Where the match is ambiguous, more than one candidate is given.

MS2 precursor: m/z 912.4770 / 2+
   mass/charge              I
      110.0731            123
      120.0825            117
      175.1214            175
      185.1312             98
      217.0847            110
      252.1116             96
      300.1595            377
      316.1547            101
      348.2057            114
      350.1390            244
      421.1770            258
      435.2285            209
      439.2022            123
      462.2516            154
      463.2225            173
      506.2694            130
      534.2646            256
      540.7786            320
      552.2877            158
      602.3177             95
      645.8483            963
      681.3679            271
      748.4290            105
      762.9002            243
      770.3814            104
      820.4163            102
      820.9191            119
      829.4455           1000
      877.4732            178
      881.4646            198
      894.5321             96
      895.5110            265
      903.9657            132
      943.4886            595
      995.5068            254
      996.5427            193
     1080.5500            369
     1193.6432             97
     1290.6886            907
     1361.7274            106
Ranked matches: {"LADYAPLHNPANAMGIR": "99%"}
Modified residues: none
Elemental formula: C80H126N24O23S
Calculated mass: 1822.9148 Da
Mass error: +13.5 ppm
Backbone bonds with an ion: 9 of 16
Neutral mass: 1822.939 Da
Order not shown by the fragments: L1-A2, P10-I16
Ions assigned:
175.1214,y1
829.4455,y8
943.4886,y9
1080.5500,y10
540.7786,y10++
1193.6432,y11
1290.6886,y12
645.8483,y12++
1361.7274,y13
681.3679,y13++
762.9002,y14++
820.4163,y15++
185.1312,b2
300.1595,b3
463.2225,b4
534.2646,b5
881.4646,b8
995.5068,b9
435.2285,a4
506.2694,a5
903.9657,p-NH3++
252.1116,int HN
348.2057,int PLH
350.1390,int ADY
421.1770,int ADYA
462.2516,int PLHN
110.0731,Imm-H
820.9191,y15++ iso1

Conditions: The sample: material: bacterial cells; medium: meat simulation medium; time: exponential growth phase. Digestion protease: trypsin. Run on Q Exactive HF-X, fragmented with HCD.